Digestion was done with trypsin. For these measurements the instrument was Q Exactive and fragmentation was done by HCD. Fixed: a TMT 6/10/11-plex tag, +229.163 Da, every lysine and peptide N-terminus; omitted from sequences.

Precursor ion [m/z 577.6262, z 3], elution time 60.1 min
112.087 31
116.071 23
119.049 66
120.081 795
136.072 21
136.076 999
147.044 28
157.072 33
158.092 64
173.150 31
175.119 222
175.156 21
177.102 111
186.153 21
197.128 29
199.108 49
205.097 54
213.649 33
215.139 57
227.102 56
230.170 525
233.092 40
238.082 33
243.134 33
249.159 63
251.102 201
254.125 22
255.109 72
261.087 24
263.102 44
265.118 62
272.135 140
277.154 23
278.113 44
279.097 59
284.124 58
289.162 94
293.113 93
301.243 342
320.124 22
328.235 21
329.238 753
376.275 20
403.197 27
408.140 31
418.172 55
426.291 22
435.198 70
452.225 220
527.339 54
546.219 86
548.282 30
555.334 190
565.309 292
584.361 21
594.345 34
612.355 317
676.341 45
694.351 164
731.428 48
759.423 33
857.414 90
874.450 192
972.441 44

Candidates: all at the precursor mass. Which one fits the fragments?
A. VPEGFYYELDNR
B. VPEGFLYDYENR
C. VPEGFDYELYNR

C

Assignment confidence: almost certain, 99%
Marked peaks:
imm(R-NH3)	112.087
imm(F)	120.081
imm(Y)	136.076
y1-NH3	158.092
y1	175.119
internal-GF-CO	177.102
internal-PE-CO	199.108
internal-GF	205.097
internal-EL-CO	215.139
internal-PE	227.102
intact tag	230.170
internal-EL	243.134
internal-LY-CO	249.159
internal-DY-CO	251.102
internal-FD	263.102
internal-YE-CO	265.118
y2-NH3	272.135
internal-LY	277.154
internal-YN	278.113
internal-DY	279.097
internal-PEG	284.124
y2	289.162
internal-YE	293.113
a1	301.243
internal-GFD	320.124
b1	329.238
internal-DYE	408.140
b2	426.291
y3-NH3	435.198
y3	452.225
a3	527.339
internal-PEGFD	546.219
y4-NH3	548.282
b3	555.334
y4	565.309
a4	584.361
b4-H2O	594.345
b4	612.355
y5-H2O	676.341
y5	694.351
a5	731.428
b5	759.423
y6	857.414
b6	874.450
y7	972.441